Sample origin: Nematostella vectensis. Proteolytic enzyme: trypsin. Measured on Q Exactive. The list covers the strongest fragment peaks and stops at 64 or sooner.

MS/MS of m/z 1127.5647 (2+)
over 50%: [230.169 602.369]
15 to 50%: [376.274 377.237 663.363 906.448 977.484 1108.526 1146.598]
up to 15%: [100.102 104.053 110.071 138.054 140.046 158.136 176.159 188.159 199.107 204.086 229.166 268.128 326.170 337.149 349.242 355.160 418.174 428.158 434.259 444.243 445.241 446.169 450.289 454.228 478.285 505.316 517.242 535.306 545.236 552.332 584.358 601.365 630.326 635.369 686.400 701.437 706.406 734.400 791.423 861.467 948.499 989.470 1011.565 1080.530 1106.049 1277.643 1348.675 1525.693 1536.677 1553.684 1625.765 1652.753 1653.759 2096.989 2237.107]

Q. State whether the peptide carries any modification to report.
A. Yes, the peptide is modified: a TMT 6/10/11-plex tag on the N-terminus, deamidation on N7, carbamidomethylation on C13 and a TMT 6/10/11-plex tag on K17.

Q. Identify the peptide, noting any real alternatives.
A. (+229.16)-FTGQAGN(+0.98)AMPTSC(+57.02)VPEK(+229.16)
P(correct): 99%

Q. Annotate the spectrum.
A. immonium M at 104.05, PT internal at 199.11, whole tag at 230.17, VPE internal at 326.17, a1 at 349.24, y1 at 376.27, b1 at 377.24, PTSC(+57.02) internal at 446.17, a2 at 450.29, b2 at 478.29, y2 at 505.32, b3 at 535.31, PTSC(+57.02)V internal at 545.24, y3-H2O at 584.36, y3 at 602.37, a4 at 635.37, b4 at 663.36, y4 at 701.44, a5 at 706.41, b5 at 734.40, b6 at 791.42, y5 at 861.47, b7 at 906.45, y6 at 948.50, b8 at 977.48, a9 at 1080.53, b9 at 1108.53, y8 at 1146.60, y9 at 1277.64, y10 at 1348.68, a13 at 1525.69, b13 at 1553.68, b14 at 1652.75

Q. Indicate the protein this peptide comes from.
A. UMOD/GP2/OIT3-like D8C domain-containing protein (NEMVEDRAFT_v1g239786, A7RPI5), residues 83 to 99.

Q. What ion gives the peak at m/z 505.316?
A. m/z: 505.316 | Ion: y2 | Description: the last 2 residues (EK), charge 1+

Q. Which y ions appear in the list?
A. y1, y2, y3, y4, y5, y6, y8, y9 and y10.